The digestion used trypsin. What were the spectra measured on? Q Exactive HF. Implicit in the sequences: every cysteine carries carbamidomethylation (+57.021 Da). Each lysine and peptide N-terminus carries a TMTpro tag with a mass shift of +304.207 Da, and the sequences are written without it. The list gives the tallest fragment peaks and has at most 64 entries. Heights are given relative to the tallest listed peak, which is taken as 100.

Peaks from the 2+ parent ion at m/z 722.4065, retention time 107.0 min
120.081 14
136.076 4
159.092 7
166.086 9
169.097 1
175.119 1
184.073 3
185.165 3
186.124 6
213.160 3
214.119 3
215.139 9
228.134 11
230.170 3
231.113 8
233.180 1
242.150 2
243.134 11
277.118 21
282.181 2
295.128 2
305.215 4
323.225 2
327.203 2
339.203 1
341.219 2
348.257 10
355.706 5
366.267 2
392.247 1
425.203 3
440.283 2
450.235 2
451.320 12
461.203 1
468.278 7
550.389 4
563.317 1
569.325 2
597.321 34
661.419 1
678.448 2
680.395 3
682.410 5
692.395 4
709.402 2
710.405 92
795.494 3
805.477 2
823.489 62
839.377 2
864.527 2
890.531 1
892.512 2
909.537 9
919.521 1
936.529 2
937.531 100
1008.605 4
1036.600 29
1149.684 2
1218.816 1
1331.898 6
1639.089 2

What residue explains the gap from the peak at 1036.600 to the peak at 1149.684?
The gap comes to 113.084. The residue that fits is leucine or isoleucine (L/I), residue mass 113.084.

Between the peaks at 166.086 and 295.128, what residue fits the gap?
The spacing of 129.042 matches glutamate (E), whose residue mass is 129.043.

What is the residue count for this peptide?
Its length is 9 residues.

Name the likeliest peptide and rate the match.
YELLNVLEF 99%

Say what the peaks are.
166.09	y1
295.13	y2
468.28	b1
597.32	b2
710.41	b3
823.49	b4
937.53	b5
1036.60	b6
1149.68	b7
277.12	y2-H2O
692.40	b3-H2O
805.48	b4-H2O
919.52	b5-H2O
440.28	a1
569.33	a2
682.41	a3
795.49	a4
909.54	a5
1008.61	a6
185.17	int(VL-CO)
186.12	int(NV-CO)
213.16	int(VL)
214.12	int(NV)
215.14	int(EL-CO)
228.13	int(LN)
243.13	int(EL)
327.20	int(LNV)
341.22	int(LLN)
120.08	immonium F
136.08	immonium Y
305.22	whole tag